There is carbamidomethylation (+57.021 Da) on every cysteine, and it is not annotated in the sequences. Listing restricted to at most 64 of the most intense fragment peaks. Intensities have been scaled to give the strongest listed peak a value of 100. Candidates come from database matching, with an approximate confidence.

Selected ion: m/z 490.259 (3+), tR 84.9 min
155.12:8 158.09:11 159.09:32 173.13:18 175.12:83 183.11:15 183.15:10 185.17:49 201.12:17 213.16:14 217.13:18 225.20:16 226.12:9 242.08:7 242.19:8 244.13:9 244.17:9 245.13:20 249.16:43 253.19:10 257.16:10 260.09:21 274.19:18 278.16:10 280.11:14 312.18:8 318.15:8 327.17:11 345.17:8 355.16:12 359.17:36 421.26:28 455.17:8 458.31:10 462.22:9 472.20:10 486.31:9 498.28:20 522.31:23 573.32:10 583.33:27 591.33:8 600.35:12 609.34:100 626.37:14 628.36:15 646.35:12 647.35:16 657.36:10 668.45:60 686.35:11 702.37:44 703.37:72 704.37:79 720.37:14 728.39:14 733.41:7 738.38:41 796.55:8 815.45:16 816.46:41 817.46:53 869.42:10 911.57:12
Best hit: KLPFNMESTFVR, probability 0.99
Modifications: none | Molecular formula: C67H105N17O18S | Calculated mass: 1467.7544 Da | Share of listed intensity explained: 32% | Stretches of unproven order: K1-L2, P3-F4
Peak assignments: y5 = 609.34 | y1 = 175.12 | y6 = 738.38 | internal-PFN = 359.17 | y3 = 421.26 | b5-NH3 = 583.33 | y4 = 522.31 | y2 = 274.19 | y6-H2O = 720.37 | b5 = 600.35 | y1-NH3 = 158.09 | y7 = 869.42 | a4 = 458.31 | y2-NH3 = 257.16 | b4 = 486.31 | b2 = 242.19

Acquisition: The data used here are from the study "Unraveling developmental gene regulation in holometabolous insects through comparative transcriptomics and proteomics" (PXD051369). Organism of origin: Bombyx mori. Sample conditions: material: whole animal; time: pupa, day 3 post-pupation; stage: pupa. Digested with trypsin. The spectra come from Orbitrap Exploris 480, and fragmentation was by HCD.